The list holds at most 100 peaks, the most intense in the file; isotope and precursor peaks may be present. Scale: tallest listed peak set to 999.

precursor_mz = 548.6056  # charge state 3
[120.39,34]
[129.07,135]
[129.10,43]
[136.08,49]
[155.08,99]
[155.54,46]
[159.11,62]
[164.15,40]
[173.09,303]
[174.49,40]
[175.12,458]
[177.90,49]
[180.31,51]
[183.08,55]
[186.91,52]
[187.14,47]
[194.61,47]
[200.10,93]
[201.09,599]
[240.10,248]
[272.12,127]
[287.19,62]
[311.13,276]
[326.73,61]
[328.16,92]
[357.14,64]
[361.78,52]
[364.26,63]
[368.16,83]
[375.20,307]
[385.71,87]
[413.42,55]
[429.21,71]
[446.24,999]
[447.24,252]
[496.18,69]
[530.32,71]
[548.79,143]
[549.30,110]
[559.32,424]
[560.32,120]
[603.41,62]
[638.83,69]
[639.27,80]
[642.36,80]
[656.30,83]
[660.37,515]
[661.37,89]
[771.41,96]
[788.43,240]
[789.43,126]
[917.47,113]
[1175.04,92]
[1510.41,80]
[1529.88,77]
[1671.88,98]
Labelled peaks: {"175.12": "y1 +R", "375.20": "y3 +AE", "446.24": "y4 +A", "559.32": "y5 +L", "660.37": "y6 +T", "788.43": "y7 +Q", "917.47": "y8 +E", "201.09": "b2 +AE", "272.12": "b3 +A", "656.30": "b6 +QQQ", "429.21": "y4-NH3", "642.36": "y6-H2O", "385.71": "y7-H2O++", "183.08": "b2-H2O", "639.27": "b6-NH3", "173.09": "a2", "200.10": "int AQ", "328.16": "int AQQ", "447.24": "y4 13C", "560.32": "y5 13C", "661.37": "y6 13C", "789.43": "y7 13C"}
Proposed peptides:
- AEAQQQAEQTLAAER, probability 0.99
Modified residues: none; Formula: C66H110N22O27; Calculated monoisotopic mass: 1642.7911 Da; Mass error: +2.4 ppm; Bond coverage: 10 of 14; Protein: OmpA-like domain-containing protein (THSYN_00905, A0A2K8U286); Taxon: Candidatus Thiodictyon; Measured neutral mass: 1642.795 Da

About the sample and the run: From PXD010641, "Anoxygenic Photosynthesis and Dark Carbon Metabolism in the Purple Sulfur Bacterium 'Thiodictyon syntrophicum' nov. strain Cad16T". Origin (species): Candidatus Thiodictyon syntrophicum str. Cad16. Experimental condition: strain: Cad16T; genome: GCA_002813775.1; material: cells from in situ dialysis bag culture; medium: autotrophic Pfennig's medium II; setting: Lake Cadagno chemocline, in situ. Proteins were proteolysed with trypsin. Spectra were acquired by HCD fragmentation; the instrument was Q Exactive.